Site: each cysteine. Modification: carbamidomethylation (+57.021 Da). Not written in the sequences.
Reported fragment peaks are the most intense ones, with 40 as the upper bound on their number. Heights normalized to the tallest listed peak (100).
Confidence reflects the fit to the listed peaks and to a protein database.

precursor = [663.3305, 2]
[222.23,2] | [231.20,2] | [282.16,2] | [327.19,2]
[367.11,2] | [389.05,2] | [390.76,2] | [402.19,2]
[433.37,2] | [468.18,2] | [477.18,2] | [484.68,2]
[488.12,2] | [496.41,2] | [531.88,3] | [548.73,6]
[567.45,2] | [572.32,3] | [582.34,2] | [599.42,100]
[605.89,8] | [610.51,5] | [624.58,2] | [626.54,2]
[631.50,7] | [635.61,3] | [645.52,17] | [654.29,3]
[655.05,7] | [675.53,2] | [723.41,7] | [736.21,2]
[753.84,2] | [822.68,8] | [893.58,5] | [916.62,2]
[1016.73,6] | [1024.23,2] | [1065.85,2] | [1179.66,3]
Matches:
  DSTEAVVKGEYK 0.99
PTMs: none
Theoretical neutral mass: 1324.6511 Da
Matched intensity: 18%
Backbone bonds with an ion: 8 of 11
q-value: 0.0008
Residues whose order the peaks leave open: S2-E4, G9-E10
Fragment assignments: 822.68 (y7) | 605.89 (y11++) | 723.41 (y6) | 1016.73 (b10) | 893.58 (y8) | 1179.66 (b11) | 496.41 (y4) | 624.58 (y5) | 433.37 (b4)

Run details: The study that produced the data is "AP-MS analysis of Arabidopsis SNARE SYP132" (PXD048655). The analysed material came from Arabidopsis thaliana. The study identifies proteins that associate with the Arabidopsis plasma membrane SNARE SYP132. GFP-SYP132 and the control GPI-GFP were immunoprecipitated with GFP-trap from purified plasma membrane fractions, and the co-purified proteins were identified by LC-MS/MS. Experimental condition: material: plasma membrane fraction, GFP-trap co-immunoprecipitate. Protein digestion was performed with trypsin. Mass spectrometer: LTQ Orbitrap Elite. Fragmentation method: CID. Expect fragment mass errors of up to 0.5 m/z.